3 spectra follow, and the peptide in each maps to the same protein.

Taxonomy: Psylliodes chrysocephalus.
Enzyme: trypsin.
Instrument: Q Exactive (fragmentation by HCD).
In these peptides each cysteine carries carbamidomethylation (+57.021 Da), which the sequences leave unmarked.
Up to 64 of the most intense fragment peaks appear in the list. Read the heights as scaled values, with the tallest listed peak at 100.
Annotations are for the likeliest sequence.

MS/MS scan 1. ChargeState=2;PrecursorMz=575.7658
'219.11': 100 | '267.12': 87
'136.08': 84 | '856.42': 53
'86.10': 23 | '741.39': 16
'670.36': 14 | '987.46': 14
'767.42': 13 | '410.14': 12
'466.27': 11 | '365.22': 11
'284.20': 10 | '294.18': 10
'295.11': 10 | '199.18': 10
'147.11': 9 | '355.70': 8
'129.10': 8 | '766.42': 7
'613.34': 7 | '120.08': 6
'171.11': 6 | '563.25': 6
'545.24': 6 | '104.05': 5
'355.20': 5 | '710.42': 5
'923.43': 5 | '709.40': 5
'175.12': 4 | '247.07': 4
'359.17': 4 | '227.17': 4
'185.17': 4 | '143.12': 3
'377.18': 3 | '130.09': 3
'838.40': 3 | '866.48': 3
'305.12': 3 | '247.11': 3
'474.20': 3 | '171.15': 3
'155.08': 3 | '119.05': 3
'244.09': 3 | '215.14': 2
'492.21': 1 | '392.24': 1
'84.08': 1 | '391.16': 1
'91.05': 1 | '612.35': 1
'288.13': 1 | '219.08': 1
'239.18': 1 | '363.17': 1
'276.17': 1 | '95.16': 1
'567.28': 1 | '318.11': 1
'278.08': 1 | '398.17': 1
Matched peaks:
| m/z | ion |
|---|---|
| 147.11 | y1 +K |
| 294.18 | y2 +F |
| 365.22 | y3 +A |
| 466.27 | y4 +T |
| 670.36 | y6 +GF |
| 741.39 | y7 +A |
| 856.42 | y8 +D |
| 987.46 | y9 +M |
| 295.11 | b2 +YM |
| 410.14 | b3 +D |
| 129.10 | y1-H2O |
| 130.09 | y1-NH3 |
| 276.17 | y2-H2O |
| 838.40 | y8-H2O |
| 267.12 | a2 |
| 219.11 | AF internal |
| 244.09 | DAG internal |
| 247.07 | MD internal |
| 318.11 | MDA internal |
| 377.18 | AGFT internal |
| 391.16 | DAGF internal |
| 84.08 | imm. K-NH3 |
| 104.05 | imm. M |
| 120.08 | imm. F |
| 136.08 | imm. Y |
Proposed sequence: YMDAGFTAFK
Match probability: 99%

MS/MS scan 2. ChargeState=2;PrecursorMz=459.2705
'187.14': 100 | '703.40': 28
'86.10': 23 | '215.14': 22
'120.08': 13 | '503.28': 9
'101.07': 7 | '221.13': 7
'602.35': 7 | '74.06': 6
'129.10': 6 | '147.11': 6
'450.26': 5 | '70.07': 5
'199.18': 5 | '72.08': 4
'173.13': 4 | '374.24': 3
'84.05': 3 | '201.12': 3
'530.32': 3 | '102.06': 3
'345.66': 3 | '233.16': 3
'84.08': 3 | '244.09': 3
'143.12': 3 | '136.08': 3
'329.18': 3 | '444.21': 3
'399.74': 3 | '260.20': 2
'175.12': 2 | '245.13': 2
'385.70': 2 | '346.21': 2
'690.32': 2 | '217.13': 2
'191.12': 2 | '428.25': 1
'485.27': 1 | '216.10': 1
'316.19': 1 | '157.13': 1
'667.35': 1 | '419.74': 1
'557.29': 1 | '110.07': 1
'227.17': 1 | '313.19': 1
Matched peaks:
| m/z | ion |
|---|---|
| 147.11 | y1 +K |
| 260.20 | y2 +L |
| 374.24 | y3 +N |
| 503.28 | y4 +E |
| 602.35 | y5 +V |
| 703.40 | y6 +T |
| 215.14 | b2 +TL |
| 316.19 | b3 +T |
| 129.10 | y1-H2O |
| 485.27 | y4-H2O |
| 399.74 | y7-H2O++ |
| 74.06 | a1 |
| 187.14 | a2 |
| 450.26 | precursor-H2O++ |
| 173.13 | TV-CO internal |
| 201.12 | TV internal |
| 216.10 | EN-CO internal |
| 244.09 | EN internal |
| 444.21 | TVEN internal |
| 72.08 | imm. V |
| 84.05 | imm. E-H2O |
| 84.08 | imm. K-NH3 |
| 86.10 | imm. L/I |
| 102.06 | imm. E |
Proposed sequence: TLTVENLK
Match probability: 99%

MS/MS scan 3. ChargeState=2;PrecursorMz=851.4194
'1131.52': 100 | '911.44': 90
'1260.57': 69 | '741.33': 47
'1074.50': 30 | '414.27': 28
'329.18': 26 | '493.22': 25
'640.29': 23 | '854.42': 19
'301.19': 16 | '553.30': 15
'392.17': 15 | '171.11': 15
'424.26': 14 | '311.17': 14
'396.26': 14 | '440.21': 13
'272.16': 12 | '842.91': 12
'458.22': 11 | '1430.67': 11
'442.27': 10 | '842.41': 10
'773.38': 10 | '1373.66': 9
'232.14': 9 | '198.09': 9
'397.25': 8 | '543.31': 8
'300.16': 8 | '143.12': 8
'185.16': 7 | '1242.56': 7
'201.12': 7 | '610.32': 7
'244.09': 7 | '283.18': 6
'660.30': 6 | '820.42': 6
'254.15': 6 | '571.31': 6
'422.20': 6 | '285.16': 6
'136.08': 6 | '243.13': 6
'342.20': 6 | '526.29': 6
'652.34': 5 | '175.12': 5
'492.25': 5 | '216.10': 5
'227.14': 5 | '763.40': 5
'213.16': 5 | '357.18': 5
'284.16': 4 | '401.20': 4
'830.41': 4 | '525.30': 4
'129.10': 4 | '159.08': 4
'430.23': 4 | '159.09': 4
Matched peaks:
| m/z | ion |
|---|---|
| 175.12 | y1 +R |
| 232.14 | y2 +G |
| 392.17 | y3 +C |
| 493.22 | y4 +T |
| 640.29 | y5 +F |
| 741.33 | y6 +T |
| 854.42 | y7 +L |
| 911.44 | y8 +G |
| 1074.50 | y9 +Y |
| 1131.52 | y10 +G |
| 1260.57 | y11 +E |
| 1373.66 | y12 +L |
| 1430.67 | y13 +G |
| 171.11 | b2 +LG |
| 272.16 | b3 +T |
| 329.18 | b4 +G |
| 442.27 | b5 +L |
| 571.31 | b6 +E |
| 1242.56 | y11-H2O |
| 254.15 | b3-H2O |
| 311.17 | b4-H2O |
| 424.26 | b5-H2O |
| 553.30 | b6-H2O |
| 610.32 | b7-H2O |
| 773.38 | b8-H2O |
| 830.41 | b9-H2O |
| 143.12 | a2 |
| 301.19 | a4 |
| 414.27 | a5 |
| 543.31 | a6 |
| 842.41 | precursor-H2O++ |
| 842.91 | precursor-NH3++ |
| 159.08 | GT internal |
| 198.09 | GTG-H2O internal |
| 216.10 | GTG internal |
| 243.13 | LE internal |
| 300.16 | GLE internal |
| 357.18 | GLEG internal |
| 401.20 | TGLE internal |
| 136.08 | imm. Y |
Proposed sequence: LGTGLEGYGLTFTCGR
Match probability: 99%

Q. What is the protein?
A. Mitochondrial enolase superfamily member 1 (PSYICH_LOCUS1405, A0A9P0G2T3).

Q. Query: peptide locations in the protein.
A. TLTVENLK (100-107), LGTGLEGYGLTFTCGR (145-160), YMDAGFTAFK (311-320).

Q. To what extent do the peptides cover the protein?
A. A total of 34 of 551 residues (6%).